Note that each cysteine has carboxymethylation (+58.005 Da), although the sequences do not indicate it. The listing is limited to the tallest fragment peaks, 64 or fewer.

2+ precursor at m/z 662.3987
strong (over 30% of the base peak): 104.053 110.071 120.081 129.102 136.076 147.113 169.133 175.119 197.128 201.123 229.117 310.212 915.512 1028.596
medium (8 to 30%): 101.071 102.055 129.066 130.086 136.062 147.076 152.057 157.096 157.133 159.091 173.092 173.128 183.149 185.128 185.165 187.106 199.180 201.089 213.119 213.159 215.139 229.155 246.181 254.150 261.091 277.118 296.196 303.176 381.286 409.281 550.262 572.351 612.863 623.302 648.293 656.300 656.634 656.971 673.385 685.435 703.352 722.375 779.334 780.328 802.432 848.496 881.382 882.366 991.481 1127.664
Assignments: 147.113 (y1), 246.181 (y2), 673.385 (y6), 802.432 (y7), 915.512 (y8), 1028.596 (y9), 1127.664 (y10), 612.863 (y11 2+), 197.128 (b2), 296.196 (b3), 409.281 (b4), 129.102 (y1-H2O), 130.086 (y1-NH3), 229.155 (y2-NH3), 169.133 (a2), 381.286 (a4), 310.212 (internal PVL), 101.071 (immonium Q), 102.055 (immonium E)
Call: VPVLLEEQGIVK
Estimated confidence: confident, 99%
Theoretical neutral mass: 1322.7810 Da
Share of listed intensity explained: 43%
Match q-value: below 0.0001
Protein: CTP synthase (CTPS2, A0A5F4WHC4)
Precursor neutral mass: 1322.783 Da

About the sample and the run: The study's record names Callithrix jacchus and Mus musculus. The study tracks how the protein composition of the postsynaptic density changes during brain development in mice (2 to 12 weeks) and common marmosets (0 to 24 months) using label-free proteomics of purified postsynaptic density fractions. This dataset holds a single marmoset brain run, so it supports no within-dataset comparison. Experimental condition: health: normal; time: adult; extract: postsynaptic density fraction. The sample was digested using trypsin. Run on Q Exactive HF-X, fragmented with HCD.